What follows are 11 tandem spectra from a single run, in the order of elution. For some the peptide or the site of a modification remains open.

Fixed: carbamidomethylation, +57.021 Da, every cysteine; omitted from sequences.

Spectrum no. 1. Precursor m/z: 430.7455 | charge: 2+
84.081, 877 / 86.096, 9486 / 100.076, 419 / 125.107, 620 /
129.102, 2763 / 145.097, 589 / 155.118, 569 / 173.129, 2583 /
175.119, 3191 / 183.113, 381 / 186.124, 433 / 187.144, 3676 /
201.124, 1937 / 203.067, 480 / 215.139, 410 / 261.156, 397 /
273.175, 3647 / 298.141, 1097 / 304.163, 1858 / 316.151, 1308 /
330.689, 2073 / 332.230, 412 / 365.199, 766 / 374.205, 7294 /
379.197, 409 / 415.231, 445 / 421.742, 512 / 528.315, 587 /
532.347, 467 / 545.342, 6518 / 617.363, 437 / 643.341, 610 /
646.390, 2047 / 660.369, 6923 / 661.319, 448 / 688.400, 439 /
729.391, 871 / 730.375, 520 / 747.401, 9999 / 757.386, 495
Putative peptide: LSDLKER
Certainty: fairly high
Precursor mass error: +0.1 ppm
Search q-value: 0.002
Source protein: Uncharacterized protein (KIW84_032157, A0A9D4XUD1)
Position in protein: 103-109
Marked peaks: 175.119 = y1, 304.163 = y2, 545.342 = y4, 273.175 = y4^2, 660.369 = y5, 330.689 = y5^2, 747.401 = y6, 374.205 = y6^2, 201.124 = b2, 316.151 = b3, 415.231 = y3-NH3, 528.315 = y4-NH3, 643.341 = y5-NH3, 729.391 = y6-H2O, 730.375 = y6-NH3, 365.199 = y6-H2O^2, 183.113 = b2-H2O, 298.141 = b3-H2O, 173.129 = a2, 421.742 = p-H2O^2, 203.067 = internal SD, 84.081 = imm. K-NH3, 86.096 = imm. L/I

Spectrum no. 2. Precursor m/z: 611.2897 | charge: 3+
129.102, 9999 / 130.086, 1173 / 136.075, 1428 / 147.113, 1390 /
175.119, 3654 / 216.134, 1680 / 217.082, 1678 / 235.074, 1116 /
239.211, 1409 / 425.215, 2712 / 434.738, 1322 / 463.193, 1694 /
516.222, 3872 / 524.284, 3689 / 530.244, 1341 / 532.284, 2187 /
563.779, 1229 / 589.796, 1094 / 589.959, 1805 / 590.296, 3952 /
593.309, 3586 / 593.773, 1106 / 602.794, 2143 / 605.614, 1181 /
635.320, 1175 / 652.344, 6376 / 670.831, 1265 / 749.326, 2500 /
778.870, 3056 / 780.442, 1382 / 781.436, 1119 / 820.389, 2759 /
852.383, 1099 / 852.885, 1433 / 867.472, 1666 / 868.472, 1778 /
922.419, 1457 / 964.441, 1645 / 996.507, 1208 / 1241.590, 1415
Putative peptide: no peptide assigned
Seems to contain ions of: KM[Oxidation]SEVDEESKQVSYR, charge 3, m/z 610.96; its peaks: 175.119 = y1, 425.215 = y3, 524.284 = y4, 652.344 = y5, 867.472 = y7, 996.507 = y8

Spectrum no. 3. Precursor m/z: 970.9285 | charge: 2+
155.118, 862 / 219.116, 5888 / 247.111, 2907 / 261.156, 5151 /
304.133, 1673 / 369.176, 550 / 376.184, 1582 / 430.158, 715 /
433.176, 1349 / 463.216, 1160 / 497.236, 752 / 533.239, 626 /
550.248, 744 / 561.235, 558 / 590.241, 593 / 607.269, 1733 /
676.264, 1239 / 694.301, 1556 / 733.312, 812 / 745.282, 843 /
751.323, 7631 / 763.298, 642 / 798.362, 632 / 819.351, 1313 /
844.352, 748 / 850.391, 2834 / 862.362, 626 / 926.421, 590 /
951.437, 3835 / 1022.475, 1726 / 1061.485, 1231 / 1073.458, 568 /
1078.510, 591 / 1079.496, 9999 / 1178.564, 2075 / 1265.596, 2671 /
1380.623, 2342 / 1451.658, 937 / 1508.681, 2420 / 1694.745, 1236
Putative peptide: no confident match

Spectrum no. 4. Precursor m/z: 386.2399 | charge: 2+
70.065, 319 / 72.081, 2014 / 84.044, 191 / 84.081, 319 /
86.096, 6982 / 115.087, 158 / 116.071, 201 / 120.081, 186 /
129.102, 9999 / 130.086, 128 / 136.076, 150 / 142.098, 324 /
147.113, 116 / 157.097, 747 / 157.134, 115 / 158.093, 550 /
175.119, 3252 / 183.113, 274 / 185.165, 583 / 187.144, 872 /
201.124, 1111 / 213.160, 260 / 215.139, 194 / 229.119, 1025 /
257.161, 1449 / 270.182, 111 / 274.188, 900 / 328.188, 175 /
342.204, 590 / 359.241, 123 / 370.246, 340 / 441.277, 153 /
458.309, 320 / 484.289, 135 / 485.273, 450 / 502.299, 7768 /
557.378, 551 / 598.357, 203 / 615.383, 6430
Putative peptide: not identified

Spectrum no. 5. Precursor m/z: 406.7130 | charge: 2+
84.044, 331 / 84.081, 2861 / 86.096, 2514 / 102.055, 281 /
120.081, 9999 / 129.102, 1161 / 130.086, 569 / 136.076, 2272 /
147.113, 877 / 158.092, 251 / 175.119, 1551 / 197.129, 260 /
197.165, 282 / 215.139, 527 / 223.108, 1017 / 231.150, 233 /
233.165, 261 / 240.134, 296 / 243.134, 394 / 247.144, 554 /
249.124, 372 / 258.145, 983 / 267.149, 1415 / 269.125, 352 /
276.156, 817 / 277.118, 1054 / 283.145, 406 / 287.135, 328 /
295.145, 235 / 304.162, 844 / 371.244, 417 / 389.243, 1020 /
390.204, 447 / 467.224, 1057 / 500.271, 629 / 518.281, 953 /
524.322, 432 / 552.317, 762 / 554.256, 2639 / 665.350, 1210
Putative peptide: no reliable match

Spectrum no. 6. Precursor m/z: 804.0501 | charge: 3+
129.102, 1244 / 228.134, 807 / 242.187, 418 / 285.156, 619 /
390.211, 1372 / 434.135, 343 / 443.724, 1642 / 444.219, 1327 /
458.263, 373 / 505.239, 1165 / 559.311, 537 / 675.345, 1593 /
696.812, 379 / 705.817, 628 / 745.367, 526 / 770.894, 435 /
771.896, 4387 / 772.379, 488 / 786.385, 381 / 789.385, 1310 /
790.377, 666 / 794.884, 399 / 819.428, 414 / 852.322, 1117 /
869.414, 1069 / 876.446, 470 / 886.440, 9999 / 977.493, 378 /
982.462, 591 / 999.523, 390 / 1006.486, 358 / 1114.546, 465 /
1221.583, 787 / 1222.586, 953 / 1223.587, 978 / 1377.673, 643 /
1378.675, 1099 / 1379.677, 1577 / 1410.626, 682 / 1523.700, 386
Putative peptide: no peptide assigned
Seems to contain ions of: IKTDTPYGTGGGM[Oxidation]DLPNGLDASGR, charge 3, m/z 803.72; its peaks: 242.187 = b2, 390.211 = y4, 458.263 = b4, 505.239 = y5, 559.311 = b5, 675.345 = y7, 789.385 = y8, 819.428 = b7, 876.446 = b8, 886.440 = y9, 977.493 = b9, 999.523 = y10, 1114.546 = y11, 1410.626 = b14, 1523.700 = b15

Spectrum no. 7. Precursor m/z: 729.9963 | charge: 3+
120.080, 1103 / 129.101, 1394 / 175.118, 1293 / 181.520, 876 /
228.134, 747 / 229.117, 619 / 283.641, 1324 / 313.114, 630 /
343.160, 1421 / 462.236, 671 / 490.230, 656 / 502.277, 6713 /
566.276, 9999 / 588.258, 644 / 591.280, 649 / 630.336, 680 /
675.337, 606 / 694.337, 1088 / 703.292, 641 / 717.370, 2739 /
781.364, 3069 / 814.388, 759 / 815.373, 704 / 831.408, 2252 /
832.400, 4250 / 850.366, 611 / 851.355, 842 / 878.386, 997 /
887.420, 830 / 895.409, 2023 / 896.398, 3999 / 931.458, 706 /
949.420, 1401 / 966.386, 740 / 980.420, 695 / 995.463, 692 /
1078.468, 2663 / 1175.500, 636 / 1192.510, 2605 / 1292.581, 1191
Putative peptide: no confident match

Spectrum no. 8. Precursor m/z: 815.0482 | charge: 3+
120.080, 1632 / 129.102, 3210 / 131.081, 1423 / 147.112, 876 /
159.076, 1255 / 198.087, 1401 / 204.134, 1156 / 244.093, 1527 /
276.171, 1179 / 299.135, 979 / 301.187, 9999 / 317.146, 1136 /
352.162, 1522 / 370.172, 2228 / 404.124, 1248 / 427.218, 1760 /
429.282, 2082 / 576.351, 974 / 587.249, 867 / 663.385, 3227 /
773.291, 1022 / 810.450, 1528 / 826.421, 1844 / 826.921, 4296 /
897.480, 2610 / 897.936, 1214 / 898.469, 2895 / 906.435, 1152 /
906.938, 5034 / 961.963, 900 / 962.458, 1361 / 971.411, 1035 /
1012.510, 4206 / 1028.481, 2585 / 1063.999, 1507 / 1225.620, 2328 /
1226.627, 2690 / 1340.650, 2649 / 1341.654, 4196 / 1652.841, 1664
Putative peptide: no reliable match
Seems to contain ions of: GTGTANQCPTIDGGVDSFSFKPGK, charge 3, m/z 814.39; its peaks: 147.112 = y1, 159.076 = b2, 204.134 = y2, 301.187 = y3, 317.146 = b4, 429.282 = y4, 576.351 = y5, 663.385 = y6, 810.450 = y7, 897.480 = y8, 1012.510 = y9, 1225.620 = y12, 1340.650 = y13

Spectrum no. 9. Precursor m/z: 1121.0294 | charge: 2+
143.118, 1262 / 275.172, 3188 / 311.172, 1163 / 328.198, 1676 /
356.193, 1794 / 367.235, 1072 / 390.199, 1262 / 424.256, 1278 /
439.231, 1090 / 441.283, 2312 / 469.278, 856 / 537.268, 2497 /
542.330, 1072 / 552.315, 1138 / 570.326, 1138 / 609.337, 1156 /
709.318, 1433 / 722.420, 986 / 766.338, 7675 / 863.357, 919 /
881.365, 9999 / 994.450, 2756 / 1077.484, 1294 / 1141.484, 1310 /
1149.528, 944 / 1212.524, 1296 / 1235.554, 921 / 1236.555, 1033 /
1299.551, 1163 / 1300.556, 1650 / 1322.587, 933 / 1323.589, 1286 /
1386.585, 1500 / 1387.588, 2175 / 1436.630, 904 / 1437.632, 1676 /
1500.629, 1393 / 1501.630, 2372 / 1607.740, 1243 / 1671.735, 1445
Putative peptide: unidentified
Seems to contain ions of: GLAGGLTGLNSSAM[Oxidation]IDGGDFDGAK, charge 2, m/z 1120.53; its peaks: 275.172 = y3, 356.193 = b5, 390.199 = y4, 469.278 = b6, 537.268 = y5, 570.326 = b7, 709.318 = y7, 766.338 = y8, 881.365 = y9, 994.450 = y10, 1141.484 = y11, 1212.524 = y12, 1299.551 = y13, 1386.585 = y14, 1500.629 = y15

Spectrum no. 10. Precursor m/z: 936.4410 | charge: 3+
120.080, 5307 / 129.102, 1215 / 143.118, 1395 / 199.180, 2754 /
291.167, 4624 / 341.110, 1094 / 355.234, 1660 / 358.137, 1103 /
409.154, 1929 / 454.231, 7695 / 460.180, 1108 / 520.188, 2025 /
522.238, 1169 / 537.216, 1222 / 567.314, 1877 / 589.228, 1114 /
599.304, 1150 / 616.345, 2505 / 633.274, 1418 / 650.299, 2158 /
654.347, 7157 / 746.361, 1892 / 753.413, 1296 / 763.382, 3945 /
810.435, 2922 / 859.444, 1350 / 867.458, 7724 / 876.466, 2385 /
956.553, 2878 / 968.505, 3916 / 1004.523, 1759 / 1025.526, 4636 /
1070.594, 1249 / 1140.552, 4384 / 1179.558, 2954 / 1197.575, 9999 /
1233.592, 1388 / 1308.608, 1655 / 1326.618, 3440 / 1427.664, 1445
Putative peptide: no peptide assigned

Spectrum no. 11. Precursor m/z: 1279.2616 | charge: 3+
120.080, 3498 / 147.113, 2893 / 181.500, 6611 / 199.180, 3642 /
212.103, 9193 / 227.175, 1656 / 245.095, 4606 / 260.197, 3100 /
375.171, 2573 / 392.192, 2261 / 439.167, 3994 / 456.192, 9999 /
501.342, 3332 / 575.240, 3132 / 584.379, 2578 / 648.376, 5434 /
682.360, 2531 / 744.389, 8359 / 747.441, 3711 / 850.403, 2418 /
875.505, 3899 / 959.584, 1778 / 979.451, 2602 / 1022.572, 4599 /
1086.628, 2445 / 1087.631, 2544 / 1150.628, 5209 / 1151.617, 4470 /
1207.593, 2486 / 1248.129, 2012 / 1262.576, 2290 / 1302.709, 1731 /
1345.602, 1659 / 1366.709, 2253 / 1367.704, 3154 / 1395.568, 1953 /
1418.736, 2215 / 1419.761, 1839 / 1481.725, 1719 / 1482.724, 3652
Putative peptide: none found

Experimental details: In terms of species, the sample is from Lathyrus oleraceus. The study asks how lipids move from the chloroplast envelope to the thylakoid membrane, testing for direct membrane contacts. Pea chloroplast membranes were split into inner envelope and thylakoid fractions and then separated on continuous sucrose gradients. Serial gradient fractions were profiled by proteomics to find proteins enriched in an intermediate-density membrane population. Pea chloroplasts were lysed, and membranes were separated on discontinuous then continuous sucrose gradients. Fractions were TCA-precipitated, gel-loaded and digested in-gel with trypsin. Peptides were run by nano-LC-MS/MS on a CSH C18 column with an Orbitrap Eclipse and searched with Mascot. Sample details: material: chloroplast membrane fraction; extract: sucrose gradient membrane fraction, in-gel tryptic digest. Protease used: trypsin. Note that the instrument was Orbitrap Eclipse.